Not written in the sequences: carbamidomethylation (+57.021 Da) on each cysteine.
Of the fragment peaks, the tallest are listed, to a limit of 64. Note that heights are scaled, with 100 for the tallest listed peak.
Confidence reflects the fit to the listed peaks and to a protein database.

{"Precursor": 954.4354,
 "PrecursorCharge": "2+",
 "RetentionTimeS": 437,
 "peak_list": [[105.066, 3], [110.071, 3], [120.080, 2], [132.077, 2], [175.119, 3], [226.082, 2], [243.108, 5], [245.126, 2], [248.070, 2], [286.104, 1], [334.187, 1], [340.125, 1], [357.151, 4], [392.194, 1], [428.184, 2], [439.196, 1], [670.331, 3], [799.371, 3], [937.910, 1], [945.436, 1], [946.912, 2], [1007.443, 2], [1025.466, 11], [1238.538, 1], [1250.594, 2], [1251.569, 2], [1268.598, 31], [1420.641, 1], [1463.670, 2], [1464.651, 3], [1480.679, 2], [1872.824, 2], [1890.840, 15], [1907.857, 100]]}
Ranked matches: {"NQNAPDSRPEENFFSR": 0.99}
Elemental formula: C80H118N26O29
Precursor mass error: +0.2 ppm
Explained intensity: 81%
Bond coverage: 8 of 15
Observed mass: 1906.856 Da
Order not shown by the fragments: N1-Q2, P5-D6, S7-R8, P9-E10, N12-S15
Fragment ions:
  120.08 Imm-F
  175.12 y1
  226.08 b2-NH3
  243.11 b2
  245.13 y2-NH3
  340.13 b3-NH3
  357.15 b3
  392.19 y3-NH3
  428.18 b4
  670.33 y5
  799.37 y6
  945.44 p-H2O^2+
  1025.47 y8
  1238.54 b11
  1250.59 y10-H2O
  1251.57 y10-NH3
  1268.60 y10
  1480.68 y12
  1907.86 p

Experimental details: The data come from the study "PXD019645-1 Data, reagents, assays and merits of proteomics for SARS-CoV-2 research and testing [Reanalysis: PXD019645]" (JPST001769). The protease here was trypsin. The spectra were recorded on Orbitrap Fusion Lumos.